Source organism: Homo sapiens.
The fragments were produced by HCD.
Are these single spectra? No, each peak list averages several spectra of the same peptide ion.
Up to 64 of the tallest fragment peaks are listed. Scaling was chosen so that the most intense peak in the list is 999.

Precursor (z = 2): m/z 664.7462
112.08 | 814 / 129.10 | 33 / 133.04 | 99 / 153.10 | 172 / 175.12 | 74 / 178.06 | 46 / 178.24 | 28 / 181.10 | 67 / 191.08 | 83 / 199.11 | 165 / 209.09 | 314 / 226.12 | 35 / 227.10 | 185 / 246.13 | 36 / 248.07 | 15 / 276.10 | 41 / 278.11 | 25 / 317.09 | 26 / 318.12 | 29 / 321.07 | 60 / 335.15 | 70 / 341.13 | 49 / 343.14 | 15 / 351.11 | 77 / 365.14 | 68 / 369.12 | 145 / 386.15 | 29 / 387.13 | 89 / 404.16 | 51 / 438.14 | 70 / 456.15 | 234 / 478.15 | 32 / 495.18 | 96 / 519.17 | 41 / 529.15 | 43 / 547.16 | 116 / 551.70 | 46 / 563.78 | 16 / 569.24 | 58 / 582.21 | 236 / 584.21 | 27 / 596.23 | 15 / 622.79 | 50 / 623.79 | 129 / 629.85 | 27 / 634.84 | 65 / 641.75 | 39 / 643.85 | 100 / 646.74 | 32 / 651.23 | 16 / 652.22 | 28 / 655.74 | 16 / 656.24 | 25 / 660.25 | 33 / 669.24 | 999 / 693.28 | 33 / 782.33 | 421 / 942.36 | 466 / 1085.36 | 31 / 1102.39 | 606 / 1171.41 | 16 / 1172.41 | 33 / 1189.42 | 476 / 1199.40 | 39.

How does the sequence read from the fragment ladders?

Given a precursor m/z of 664.7462 and a charge of 2+, the neutral mass equals 1327.478 Da.

y fragments, read from the C-terminus, starting with one water and one proton (19.018):
y1 175.12: +156.10 = R
y? 335.15: +160.03 = perhaps C + G (order unknown)
y? 495.18: +160.03 = perhaps C + G (order unknown)
y? 582.21: +87.03 = S
y? 669.24: +87.03 = S
y? 782.33: +113.09 = L/I
y? 942.36: +160.03 = perhaps C + G (order unknown)
y? 1102.39: +160.03 = perhaps C + G (order unknown)
y? 1189.42: +87.03 = S
Going from the last y ion to the whole peptide (MH+): 139.07 = P with the terminal +42.01

b ladder (N-terminus first), start = proton (1.007):
b2 227.10: +226.09 = perhaps E + P (order unknown)
b? 387.13: +160.03 = perhaps C + G (order unknown)
b? 547.16: +160.03 = perhaps C + G (order unknown)
b? 660.25: +113.09 = L/I

Combined: [Acetyl]-PS[160.03 Da][160.03 Da]LSS[160.03 Da][160.03 Da]R. These steps give only the mass of each gap. L stands for leucine or isoleucine, which have the same mass.

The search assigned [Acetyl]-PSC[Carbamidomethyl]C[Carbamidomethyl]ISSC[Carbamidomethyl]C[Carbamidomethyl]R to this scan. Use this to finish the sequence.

Gap 160.03 -> C[Carbamidomethyl] (160.031)
Gap 160.03 -> C[Carbamidomethyl] (160.031)
Gap 160.03 -> C[Carbamidomethyl] (160.031)
Gap 160.03 -> C[Carbamidomethyl] (160.031)
The peptide's calculated mass is 1327.478 Da.

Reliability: high, 99%
Annotation: 112.08 a1; 133.04 Imm-C(cam); 175.12 y1; 199.11 a2; 209.09 b2-18; 227.10 b2; 248.07 int. SC[Carbamidomethyl]; 318.12 y2-17; 321.07 int. C[Carbamidomethyl]C[Carbamidomethyl]; 335.15 y2; 369.12 b3-18; 387.13 b3; 478.15 y3-17; 495.18 y3; 519.17 a4; 529.15 b4-18; 547.16 b4; 551.70 y8^2; 582.21 y4; 651.23 y5-18; 652.22 y5-17; 655.74 p-18^2; 656.24 p-18^2+i; 660.25 b5; 669.24 y5; 782.33 y6; 942.36 y7; 1085.36 y8-17; 1102.39 y8; 1171.41 y9-18; 1189.42 y9